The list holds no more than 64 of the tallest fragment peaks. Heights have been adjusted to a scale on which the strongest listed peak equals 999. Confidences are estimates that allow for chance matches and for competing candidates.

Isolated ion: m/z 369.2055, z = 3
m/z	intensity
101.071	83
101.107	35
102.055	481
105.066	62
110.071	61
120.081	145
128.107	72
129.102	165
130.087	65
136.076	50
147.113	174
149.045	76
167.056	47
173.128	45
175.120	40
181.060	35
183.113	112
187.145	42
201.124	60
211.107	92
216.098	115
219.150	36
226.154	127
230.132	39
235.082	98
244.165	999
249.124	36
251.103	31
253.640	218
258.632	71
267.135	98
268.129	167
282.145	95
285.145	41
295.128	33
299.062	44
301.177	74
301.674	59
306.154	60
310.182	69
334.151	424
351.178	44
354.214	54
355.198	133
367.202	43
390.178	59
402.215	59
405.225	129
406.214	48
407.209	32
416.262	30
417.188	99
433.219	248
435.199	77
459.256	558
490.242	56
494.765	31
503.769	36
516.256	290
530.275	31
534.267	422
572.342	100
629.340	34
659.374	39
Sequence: VN(-17.03)HVTLSQPK, fair, 70%
Precursor neutral mass: 1104.595 Da
Peak assignments:
* 244.17 = y2
* 459.26 = y4
* 334.15 = b3
* 534.27 = b5
* 516.26 = b5-18
* 433.22 = b4
* 147.11 = y1
* 129.10 = y1-18
* 355.20 = y3-17
* 405.23 = a4
* 226.15 = y2-18
* 216.10 = internal-SQ
* 183.11 = internal-VT-18
* 572.34 = y5
* 235.08 = internal-N(-17.03)H
* 101.07 = imm. Q
* 435.20 = internal-N(-17.03)HVT
* 258.63 = b5-18^2+
* 130.09 = y1-17
* 110.07 = imm. H
* 201.12 = internal-VT
* 306.15 = a3
* 354.21 = y3-18
* 173.13 = internal-VT-28
* 230.13 = y4^2+
* 503.77 = y9^2+
* 101.11 = imm. K
* 629.34 = b6-18
* 494.77 = y9-18^2+

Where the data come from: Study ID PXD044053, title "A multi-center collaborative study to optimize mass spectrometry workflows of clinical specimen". Sample species: Homo sapiens. Enzyme: trypsin. Fragmentation technique: HCD.